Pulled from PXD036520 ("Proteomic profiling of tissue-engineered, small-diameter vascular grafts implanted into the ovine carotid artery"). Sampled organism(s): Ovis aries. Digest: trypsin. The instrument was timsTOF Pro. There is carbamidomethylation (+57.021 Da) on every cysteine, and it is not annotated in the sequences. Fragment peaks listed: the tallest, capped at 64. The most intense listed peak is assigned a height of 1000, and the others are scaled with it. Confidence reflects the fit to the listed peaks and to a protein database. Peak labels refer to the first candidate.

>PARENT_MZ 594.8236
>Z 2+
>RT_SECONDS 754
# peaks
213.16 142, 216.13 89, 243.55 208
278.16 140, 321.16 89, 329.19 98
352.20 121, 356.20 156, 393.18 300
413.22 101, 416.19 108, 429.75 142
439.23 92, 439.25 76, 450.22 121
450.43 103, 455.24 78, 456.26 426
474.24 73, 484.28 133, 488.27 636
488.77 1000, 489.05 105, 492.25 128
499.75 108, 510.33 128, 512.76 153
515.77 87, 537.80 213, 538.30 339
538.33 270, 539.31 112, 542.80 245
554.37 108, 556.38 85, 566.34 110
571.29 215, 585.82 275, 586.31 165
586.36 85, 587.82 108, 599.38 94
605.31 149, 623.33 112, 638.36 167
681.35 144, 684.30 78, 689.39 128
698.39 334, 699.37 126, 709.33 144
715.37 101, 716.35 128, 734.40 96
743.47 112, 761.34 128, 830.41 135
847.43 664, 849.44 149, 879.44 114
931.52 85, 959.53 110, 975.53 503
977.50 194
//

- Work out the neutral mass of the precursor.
  A neutral mass of 1187.633 Da follows from (m/z − 1.00728) × 2.

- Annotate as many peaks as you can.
  m/z 278.16: y_2 +MK
m/z 393.18: y_3 +D
m/z 492.25: y_4 +V
m/z 847.43: y_7 +NQL
m/z 975.53: y_8 +K
m/z 488.27: y_8 2+
m/z 537.80: y_9 2+ +V
m/z 456.26: b_4
m/z 474.24: y_4-H2O
m/z 715.37: y_6-H2O
m/z 830.41: y_7-NH3
m/z 439.23: b_4-NH3
m/z 512.76: b_9-H2O 2+
m/z 585.82: parent-H2O 2+
m/z 586.31: parent-NH3 2+
m/z 484.28: internal KNQL

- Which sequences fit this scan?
  - NVKNQLVDMK, almost certain

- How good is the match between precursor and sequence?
  Error -0.5 ppm vs. calculated m/z 594.8239.

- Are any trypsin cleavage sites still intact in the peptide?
  No cut occurred after K3, so the count is 1.

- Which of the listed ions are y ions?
  y2, y3, y4, y7, y8 and y9.

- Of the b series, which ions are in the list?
  b4.